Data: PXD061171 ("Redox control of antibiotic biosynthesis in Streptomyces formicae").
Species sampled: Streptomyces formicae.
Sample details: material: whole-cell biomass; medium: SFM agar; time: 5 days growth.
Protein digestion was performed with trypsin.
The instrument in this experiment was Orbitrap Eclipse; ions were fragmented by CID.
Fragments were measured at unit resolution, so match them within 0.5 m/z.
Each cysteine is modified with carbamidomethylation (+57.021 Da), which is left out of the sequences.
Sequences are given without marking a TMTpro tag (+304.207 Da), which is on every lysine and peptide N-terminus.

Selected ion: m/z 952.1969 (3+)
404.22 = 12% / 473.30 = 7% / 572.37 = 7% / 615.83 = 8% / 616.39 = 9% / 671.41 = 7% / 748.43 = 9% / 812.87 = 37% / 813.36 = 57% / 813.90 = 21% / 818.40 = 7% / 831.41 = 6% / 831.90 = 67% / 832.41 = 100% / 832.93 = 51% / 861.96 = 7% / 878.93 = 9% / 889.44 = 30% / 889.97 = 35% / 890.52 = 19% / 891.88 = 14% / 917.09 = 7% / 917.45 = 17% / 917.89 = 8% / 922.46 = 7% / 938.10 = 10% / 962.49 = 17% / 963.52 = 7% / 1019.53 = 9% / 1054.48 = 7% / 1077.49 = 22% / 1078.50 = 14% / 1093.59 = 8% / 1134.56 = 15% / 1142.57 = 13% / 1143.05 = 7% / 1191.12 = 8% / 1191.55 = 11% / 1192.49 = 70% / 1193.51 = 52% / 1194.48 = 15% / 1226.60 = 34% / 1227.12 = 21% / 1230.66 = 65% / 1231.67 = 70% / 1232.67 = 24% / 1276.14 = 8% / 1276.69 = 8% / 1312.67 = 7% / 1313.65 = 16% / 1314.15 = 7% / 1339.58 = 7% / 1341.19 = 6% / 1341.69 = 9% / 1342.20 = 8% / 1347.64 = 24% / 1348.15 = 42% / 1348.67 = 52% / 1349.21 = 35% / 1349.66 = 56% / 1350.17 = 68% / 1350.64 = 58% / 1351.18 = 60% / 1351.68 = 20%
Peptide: VALCVDDDKPPFAFVVLQGR, probability 0.99
PTMs: only the fixed ones | Calculated monoisotopic mass: 2853.5708 Da | Error: -0.7 ppm | Explained intensity: 42% | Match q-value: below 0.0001 | Protein: Pyridoxamine 5'-phosphate oxidase N-terminal domain-containing protein (KY5_0535, A0A291Q203) | Organism: Streptomyces formicae | Neutral mass: 2853.569 Da | Order taken from the database: A2-L3, V5-D6, P11-F12, L17-Q18
Peak annotations:
mz,ion
473.30,y4
572.37,y5
671.41,y6
818.40,y7
889.44,y8
1230.66,y11
615.83,y11²⁺
832.41,y12²⁺
889.97,y13²⁺
1054.48,y16²⁺
1134.56,y17²⁺
1226.60,y19²⁺
404.22,b1
748.43,b4
962.49,b6
1077.49,b7
1192.49,b8
813.36,b9²⁺
861.96,b10²⁺
1142.57,b15²⁺
1191.55,b16²⁺
1312.67,b18²⁺
1341.19,b19²⁺
938.10,y14-H2O²⁺
1019.53,y9-NH3 or b13²⁺
963.52,b6 iso1
1078.50,b7 iso1
1193.51,b8 iso1